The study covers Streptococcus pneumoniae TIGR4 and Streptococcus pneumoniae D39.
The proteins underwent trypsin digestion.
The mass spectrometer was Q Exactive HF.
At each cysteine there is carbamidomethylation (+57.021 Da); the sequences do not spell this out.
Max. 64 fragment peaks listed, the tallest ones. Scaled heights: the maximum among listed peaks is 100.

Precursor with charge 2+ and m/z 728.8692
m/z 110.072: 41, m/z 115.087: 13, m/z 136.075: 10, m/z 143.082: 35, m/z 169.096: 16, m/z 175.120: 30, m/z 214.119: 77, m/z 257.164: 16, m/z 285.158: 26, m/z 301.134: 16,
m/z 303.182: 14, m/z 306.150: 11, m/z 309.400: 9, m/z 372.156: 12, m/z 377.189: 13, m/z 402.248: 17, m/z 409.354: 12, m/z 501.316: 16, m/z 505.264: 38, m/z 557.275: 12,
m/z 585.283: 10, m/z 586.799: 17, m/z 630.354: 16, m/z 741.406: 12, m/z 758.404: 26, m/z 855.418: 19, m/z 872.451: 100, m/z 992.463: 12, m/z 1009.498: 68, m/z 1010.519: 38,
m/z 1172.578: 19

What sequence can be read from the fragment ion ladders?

From precursor m/z 728.8692 and charge 2+, the neutral mass comes to 1455.724 Da.

Start at 19.018 (water plus a proton) and follow the y series from the C-terminus:
y1 175.120: +156.102 = R
y2 303.182: +128.062 = Q
y3 402.248: +99.066 = V
y4 501.316: +99.068 = V
y5 630.354: +129.038 = E
y6 758.404: +128.050 = Q
y7 872.451: +114.047 = N
y8 1009.498: +137.047 = H
y9 1172.578: +163.080 = Y
Beyond the last y ion, up to the whole peptide (MH+): 284.15 = a gap (could be Q + R, in either order)

Take a proton (1.007) as the start and read the b series from the N-terminus:
b2 143.082: +142.075 = possibly A + A
b3 214.119: +71.037 = A
b4 285.158: +71.039 = A
b6 585.283: +300.125 = a gap (could be H + Y, or N + W, in either order)

Sequence with mass gaps: <gap 142.075>AAYHNQEVVQR.

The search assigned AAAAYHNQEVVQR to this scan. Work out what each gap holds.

Gap 142.075 -> AA (142.074)
The peptide's calculated mass is 1455.722 Da.

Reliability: very strong
Identified fragments:
imm H	110.072
a2	115.087
imm Y	136.075
b2	143.082
y1	175.120
b3	214.119
a4	257.164
b4	285.158
y2	303.182
NQE internal	372.156
y3	402.248
y4	501.316
y8²⁺	505.264
b6	585.283
y9²⁺	586.799
y5	630.354
y6	758.404
y7-NH3	855.418
y7	872.451
y8	1009.498
y9	1172.578